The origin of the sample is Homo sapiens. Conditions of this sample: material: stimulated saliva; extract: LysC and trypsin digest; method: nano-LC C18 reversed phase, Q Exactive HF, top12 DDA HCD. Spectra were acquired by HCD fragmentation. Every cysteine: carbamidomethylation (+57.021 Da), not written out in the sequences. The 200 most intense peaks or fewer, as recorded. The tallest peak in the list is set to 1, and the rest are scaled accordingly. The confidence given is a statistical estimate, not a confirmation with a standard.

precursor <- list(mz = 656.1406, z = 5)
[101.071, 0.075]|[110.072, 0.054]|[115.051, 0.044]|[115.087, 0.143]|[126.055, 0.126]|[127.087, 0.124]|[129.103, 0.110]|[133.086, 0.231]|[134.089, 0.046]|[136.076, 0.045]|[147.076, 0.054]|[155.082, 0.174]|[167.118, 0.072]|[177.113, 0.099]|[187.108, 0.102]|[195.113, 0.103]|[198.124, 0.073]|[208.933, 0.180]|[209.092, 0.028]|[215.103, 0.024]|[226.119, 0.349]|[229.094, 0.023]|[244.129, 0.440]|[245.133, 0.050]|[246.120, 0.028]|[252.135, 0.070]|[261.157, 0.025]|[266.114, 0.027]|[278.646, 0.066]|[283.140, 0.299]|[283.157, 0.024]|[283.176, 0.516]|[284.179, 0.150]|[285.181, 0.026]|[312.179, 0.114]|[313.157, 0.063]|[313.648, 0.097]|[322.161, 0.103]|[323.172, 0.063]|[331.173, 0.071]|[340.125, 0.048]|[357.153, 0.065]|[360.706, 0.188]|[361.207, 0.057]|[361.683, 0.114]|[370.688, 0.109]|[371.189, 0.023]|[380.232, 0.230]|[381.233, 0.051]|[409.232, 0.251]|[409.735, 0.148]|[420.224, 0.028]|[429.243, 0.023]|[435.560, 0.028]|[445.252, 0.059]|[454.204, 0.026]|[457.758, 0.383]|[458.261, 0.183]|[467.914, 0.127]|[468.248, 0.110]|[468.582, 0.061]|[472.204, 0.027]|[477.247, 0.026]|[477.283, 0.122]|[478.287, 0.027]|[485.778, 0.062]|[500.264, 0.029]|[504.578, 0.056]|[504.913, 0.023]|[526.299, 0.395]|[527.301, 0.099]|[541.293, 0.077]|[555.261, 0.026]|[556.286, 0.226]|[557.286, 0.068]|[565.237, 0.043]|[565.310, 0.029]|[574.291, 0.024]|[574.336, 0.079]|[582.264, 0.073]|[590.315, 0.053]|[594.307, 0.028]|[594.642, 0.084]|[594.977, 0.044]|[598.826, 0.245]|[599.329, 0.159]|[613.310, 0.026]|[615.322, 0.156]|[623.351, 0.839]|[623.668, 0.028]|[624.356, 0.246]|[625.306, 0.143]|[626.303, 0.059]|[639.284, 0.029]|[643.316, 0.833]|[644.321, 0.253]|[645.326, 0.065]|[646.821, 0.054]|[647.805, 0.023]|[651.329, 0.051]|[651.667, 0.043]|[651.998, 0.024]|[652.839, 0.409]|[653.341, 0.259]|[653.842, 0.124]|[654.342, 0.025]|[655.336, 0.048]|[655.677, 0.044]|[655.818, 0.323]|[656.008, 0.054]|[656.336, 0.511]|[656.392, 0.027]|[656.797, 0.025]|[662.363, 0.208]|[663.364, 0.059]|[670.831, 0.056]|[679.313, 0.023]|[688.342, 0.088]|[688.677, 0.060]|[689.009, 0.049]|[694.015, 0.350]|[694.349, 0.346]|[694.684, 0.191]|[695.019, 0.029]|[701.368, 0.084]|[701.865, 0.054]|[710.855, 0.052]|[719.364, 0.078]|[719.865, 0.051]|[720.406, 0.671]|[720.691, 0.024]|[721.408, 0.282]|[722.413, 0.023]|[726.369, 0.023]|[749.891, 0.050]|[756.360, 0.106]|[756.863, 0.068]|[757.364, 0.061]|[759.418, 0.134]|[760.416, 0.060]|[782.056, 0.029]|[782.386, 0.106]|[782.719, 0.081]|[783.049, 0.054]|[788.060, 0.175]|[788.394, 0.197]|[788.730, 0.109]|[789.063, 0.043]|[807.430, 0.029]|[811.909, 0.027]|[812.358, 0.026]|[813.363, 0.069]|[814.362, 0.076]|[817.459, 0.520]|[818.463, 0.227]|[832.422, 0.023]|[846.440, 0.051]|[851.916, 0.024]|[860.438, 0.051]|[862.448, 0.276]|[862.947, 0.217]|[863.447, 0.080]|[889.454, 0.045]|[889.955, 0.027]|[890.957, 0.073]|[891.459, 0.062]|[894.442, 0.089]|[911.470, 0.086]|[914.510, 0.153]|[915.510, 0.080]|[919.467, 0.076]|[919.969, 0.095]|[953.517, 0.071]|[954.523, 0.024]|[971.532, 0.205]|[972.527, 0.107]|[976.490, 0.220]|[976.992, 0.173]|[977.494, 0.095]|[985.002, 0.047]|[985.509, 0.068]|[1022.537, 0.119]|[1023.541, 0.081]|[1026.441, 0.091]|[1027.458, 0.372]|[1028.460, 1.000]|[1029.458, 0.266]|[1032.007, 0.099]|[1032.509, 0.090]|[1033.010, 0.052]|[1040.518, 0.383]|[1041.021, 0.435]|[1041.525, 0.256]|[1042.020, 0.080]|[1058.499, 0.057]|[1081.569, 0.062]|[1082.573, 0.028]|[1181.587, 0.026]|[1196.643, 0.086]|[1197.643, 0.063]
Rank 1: SRSPQSPPGKPQGPPPQGGNQPQGPPPPPGKPQ as its M+1 isotope
Reliability: 90%
Alternatives: n/a
PTMs: none; Calculated monoisotopic mass: 3274.6596 Da; Protein: Basic salivary proline-rich protein 1 (PRB1, P04280); Location: 270-302; Species: Homo sapiens; Residues whose order the peaks leave open: S1-S3, P4-Q5, P8-G9, P11-G13, P16-Q17, G30-K31
Explained peaks:
| m/z | ion |
|---|---|
| 147.076 | y_1 |
| 244.129 | y_2 |
| 429.243 | y_4 |
| 526.299 | y_5 |
| 623.351 | y_6 |
| 312.179 | y_6++ |
| 720.406 | y_7 |
| 360.706 | y_7++ |
| 817.459 | y_8 |
| 409.232 | y_8++ |
| 914.510 | y_9 |
| 457.758 | y_9++ |
| 971.532 | y_10 |
| 1196.643 | y_12 |
| 598.826 | y_12++ |
| 889.454 | y_18++ |
| 331.173 | b_3 |
| 556.286 | b_5 |
| 278.646 | b_5++ |
| 643.316 | b_6 |
| 322.161 | b_6++ |
| 370.688 | b_7++ |
| 894.442 | b_9 |
| 1022.537 | b_10 |
| 652.839 | b_13++ |
| 435.560 | b_13+++ |
| 701.368 | b_14++ |
| 467.914 | b_14+++ |
| 749.891 | b_15++ |
| 500.264 | b_15+++ |
| 862.448 | b_17++ |
| 890.957 | b_18++ |
| 594.307 | b_18+++ |
| 919.467 | b_19++ |
| 613.310 | b_19+++ |
| 976.490 | b_20++ |
| 651.329 | b_20+++ |
| 1040.518 | b_21++ |
| 694.015 | b_21+++ |
| 726.369 | b_22+++ |
| 1181.587 | b_24++ |
| 788.060 | b_24+++ |
| 226.119 | y_2-H2O |
| 590.315 | y_12-NH3++ |
| 832.422 | y_17-NH3++ |
| 625.306 | b_6-H2O |
| 313.648 | b_6-NH3++ |
| 361.683 | b_7-H2O++ |
| 615.322 | b_12-H2O++ |
| 1032.007 | b_21-NH3++ |
| 115.051 | internal GG |
| 127.087 | internal PG-CO |
| 155.082 | internal PG |
| 167.118 | internal PP-CO |
| 195.113 | internal PP |
| 229.094 | internal GGN |
| 252.135 | internal PPG |
| 283.140 | internal PQG |
| 283.176 | internal PGK |
| 323.172 | internal PPQ |
| 357.153 | internal QGGN |
| 380.232 | internal PPGK |
| 420.224 | internal PPPQ |
| 454.204 | internal PQGGN |
| 477.247 | internal PQGPP |
| 477.283 | internal PPGKP |
| 565.310 | internal PGKPQG |
| 574.336 | internal PPPPGK |
| 582.264 | internal PQGGNQ |
| 101.071 | imm(Q) |
| 245.133 | y_2 M+1 |
| 284.179 | internal PGK M+1 |
| 285.181 | internal PGK M+2 |
| 361.207 | y_7++ M+1 |
| 371.189 | b_7++ M+1 |
| 381.233 | internal PPGK M+1 |
| 409.735 | y_8++ M+1 |
| 458.261 | y_9++ M+1 |
| 468.248 | b_14+++ M+1 |
| 468.582 | b_14+++ M+2 |
| 478.287 | internal PPGKP M+1 |
| 527.301 | y_5 M+1 |
| 557.286 | b_5 M+1 |
| 594.642 | b_18+++ M+1 |
| 594.977 | b_18+++ M+2 |
| 599.329 | y_12++ M+1 |
| 624.356 | y_6 M+1 |
| 644.321 | b_6 M+1 |
| 645.326 | b_6 M+2 |
| 651.667 | b_20+++ M+1 |
| 651.998 | b_20+++ M+2 |
| 653.341 | b_13++ M+1 |
| 653.842 | b_13++ M+2 |
| 654.342 | b_13++ M+3 |
| 694.349 | b_21+++ M+1 |
| 694.684 | b_21+++ M+2 |
| 695.019 | b_21+++ M+3 |
| 701.865 | b_14++ M+1 |
| 721.408 | y_7 M+1 |
| 722.413 | y_7 M+2 |
| 788.394 | b_24+++ M+1 |
| 788.730 | b_24+++ M+2 |
| 789.063 | b_24+++ M+3 |
| 818.463 | y_8 M+1 |
| 862.947 | b_17++ M+1 |
| 863.447 | b_17++ M+2 |
| 889.955 | y_18++ M+1 |
| 891.459 | b_18++ M+1 |
| 915.510 | y_9 M+1 |
| 919.969 | b_19++ M+1 |
| 972.527 | y_10 M+1 |
| 976.992 | b_20++ M+1 |
| 977.494 | b_20++ M+2 |
| 1023.541 | b_10 M+1 |
| 1032.509 | b_21-NH3++ M+1 |
| 1033.010 | b_21-NH3++ M+2 |
| 1041.021 | b_21++ M+1 |
| 1041.525 | b_21++ M+2 |
| 1042.020 | b_21++ M+3 |
| 1197.643 | y_12 M+1 |